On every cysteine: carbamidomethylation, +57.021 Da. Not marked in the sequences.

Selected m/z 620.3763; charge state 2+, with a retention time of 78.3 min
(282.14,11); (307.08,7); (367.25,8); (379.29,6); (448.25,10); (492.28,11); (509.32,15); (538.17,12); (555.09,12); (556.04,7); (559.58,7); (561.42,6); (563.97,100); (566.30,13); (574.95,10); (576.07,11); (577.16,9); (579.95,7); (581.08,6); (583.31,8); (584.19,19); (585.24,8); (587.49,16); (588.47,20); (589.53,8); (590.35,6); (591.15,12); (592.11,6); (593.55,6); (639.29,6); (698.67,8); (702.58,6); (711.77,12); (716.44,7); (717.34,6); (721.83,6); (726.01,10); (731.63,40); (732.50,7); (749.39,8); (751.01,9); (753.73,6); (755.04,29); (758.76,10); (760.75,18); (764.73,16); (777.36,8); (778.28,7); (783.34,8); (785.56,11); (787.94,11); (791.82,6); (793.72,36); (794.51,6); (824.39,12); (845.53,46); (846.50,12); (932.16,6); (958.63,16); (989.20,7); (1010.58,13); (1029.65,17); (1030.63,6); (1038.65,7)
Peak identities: y4 448.25; y5 561.42; y7 731.63; y8 845.53; y9 958.63; y10 1029.65; y11²⁺ 563.97; b3 282.14; b5 509.32; b5-NH3 492.28; a4 367.25; y7 M+1 732.50; y8 M+1 846.50; y10 M+1 1030.63
Proposed peptides:
- IPAINIGLSVSR	99%
Elemental formula: C55H98N16O16
Error: +2.7 ppm
Share of listed intensity explained: 37%
Backbone bonds with an ion: 7 of 11
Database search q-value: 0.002
Protein match: ATP F0F1 synthase subunit alpha (FEF30_02985, A0ABD4SWP4)
Residues: 329-340
Taxon: Mesomycoplasma hyopneumoniae
Observed mass: 1238.738 Da
Residues whose order the peaks leave open: I6-G7, S9-R12

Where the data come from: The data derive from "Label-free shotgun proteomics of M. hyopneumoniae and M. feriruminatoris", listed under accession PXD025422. Organisms in this study: Mesomycoplasma hyopneumoniae 232 and Mycoplasma feriruminatoris. Conditions of this sample: strain: 232; material: cells; medium: Hayflick medium without glucose with 0.5% sodium pyruvate; time: 48 h growth. For digestion, trypsin was used. Setup: LTQ Orbitrap Velos, CID. Low-resolution MS/MS; allow 0.5 m/z on fragment masses.